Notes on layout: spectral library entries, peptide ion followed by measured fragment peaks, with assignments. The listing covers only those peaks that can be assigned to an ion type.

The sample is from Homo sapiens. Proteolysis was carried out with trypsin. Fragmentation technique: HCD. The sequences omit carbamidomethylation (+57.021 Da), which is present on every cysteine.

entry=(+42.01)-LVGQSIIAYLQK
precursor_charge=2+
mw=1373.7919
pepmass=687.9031
#|m/z|rel. int.|Annotation
1|101.0706|0.100|immonium Q
2|128.1068|1.000|a_1+
3|129.1018|0.080|y_1-H2O+
4|130.0856|0.078|y_1-NH3+
5|136.0753|0.178|immonium Y
6|147.1123|0.139|y_1+
7|227.1753|0.965|a_2+
8|237.1595|0.121|b_2-H2O+
9|255.1697|0.292|b_2+
10|257.1618|0.087|y_2-H2O+
11|273.1185|0.078|int GQS
12|275.1716|0.103|y_2+
13|312.1931|0.121|b_3+
14|388.2575|0.091|y_3+
15|440.2556|0.086|b_4+
16|509.2752|0.092|b_5-H2O+
17|551.3166|0.169|y_4+
18|622.3552|0.292|y_5+
19|735.4396|0.367|y_6+
20|848.5187|0.178|y_7+
21|935.5585|0.427|y_8+
22|1120.6349|0.988|y_10+
Probability: 99%

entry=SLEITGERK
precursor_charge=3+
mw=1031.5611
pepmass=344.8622
#|m/z|rel. int.|Annotation
1|74.0608|0.102|y_1++
2|84.0449|0.051|immonium E-H2O
3|84.0815|0.097|immonium K-NH3
4|86.0971|0.547|immonium L/I
5|102.0554|0.060|immonium E
6|129.1023|0.078|y_1-H2O+
7|131.0817|0.047|int TG-CO
8|147.1130|0.040|y_1+
9|159.0763|0.040|int TG
10|173.1284|1.000|a_2+
11|197.1283|0.169|int IT-H2O
12|201.1232|0.130|b_2+
13|215.1390|0.431|int IT
14|225.1236|0.052|int LE-H2O
15|243.1342|0.123|int LE
16|295.6664|0.188|y_5++
17|303.2137|0.068|y_2+
18|352.2086|0.081|y_6++
19|407.7244|0.328|y_7-H2O++
20|416.7295|0.083|y_7++
21|473.2705|0.031|y_8++
22|489.2780|0.239|y_4+
23|572.3108|0.032|y_5-H2O+
24|590.3250|0.520|y_5+
25|703.4109|0.068|y_6+
Probability: 99%

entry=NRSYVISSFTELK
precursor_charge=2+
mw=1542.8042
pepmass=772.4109
#|m/z|rel. int.|Annotation
1|102.0548|0.154|immonium E
2|120.0807|0.416|immonium F
3|129.1022|0.388|y_1-H2O+
4|130.0864|0.248|y_1-NH3+
5|147.1129|0.856|y_1+
6|254.1252|0.119|b_2-NH3+
7|260.1971|0.746|y_2+
8|371.2315|0.116|y_3-H2O+
9|389.2388|0.273|y_3+
10|445.2348|0.111|b_8-H2O++
11|490.2920|0.235|y_4+
12|518.7711|0.116|b_9-H2O++
13|569.2893|0.189|b_10-H2O++
14|578.2935|0.244|b_10++
15|620.3137|0.254|b_5+
16|633.8090|0.127|b_11-H2O++
17|733.4007|0.432|b_6+
18|763.4053|0.366|precursor-H2O++
19|763.9024|0.534|precursor-NH3++
20|811.4224|0.196|y_7+
21|820.4372|0.258|b_7+
22|889.4579|0.161|b_8-H2O+
23|907.4641|0.322|b_8+
24|1026.5408|0.121|a_9+
25|1054.5336|0.415|b_9+
26|1155.5842|0.277|b_10+
27|1169.6055|0.105|y_10-NH3+
28|1256.6232|0.157|y_11-NH3+
29|1284.6200|1.000|b_11+
30|1397.6997|0.455|b_12+
Probability: 99%

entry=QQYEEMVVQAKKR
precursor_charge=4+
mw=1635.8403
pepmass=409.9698
#|m/z|rel. int.|Annotation
1|136.0766|0.511|immonium Y
2|171.1503|0.452|int VV-CO
3|175.1202|0.692|y_1+
4|199.1455|0.146|int VV
5|203.1226|0.341|int MV-CO
6|228.1357|0.179|int VQ
7|231.1176|0.163|int MV
8|239.1151|0.404|b_2-H2O+
9|240.0986|0.305|b_2-NH3+
10|257.1255|0.204|b_2+
11|293.1145|0.281|int YE
12|303.2158|0.187|y_2+
13|307.1949|0.150|y_5-NH3++
14|365.2422|0.302|y_6++
15|402.1800|0.184|b_3-H2O+
16|403.1631|0.250|b_3-NH3+
17|414.7765|0.268|y_7++
18|420.1913|0.234|b_3+
19|422.1567|0.129|int YEE
20|431.3113|0.211|y_3+
21|502.3494|1.000|y_4+
22|531.2241|0.248|b_4-H2O+
23|613.3840|0.235|y_5-NH3+
24|630.4087|0.758|y_5+
25|660.2644|0.196|b_5-H2O+
26|729.4773|0.438|y_6+
Probability: 99%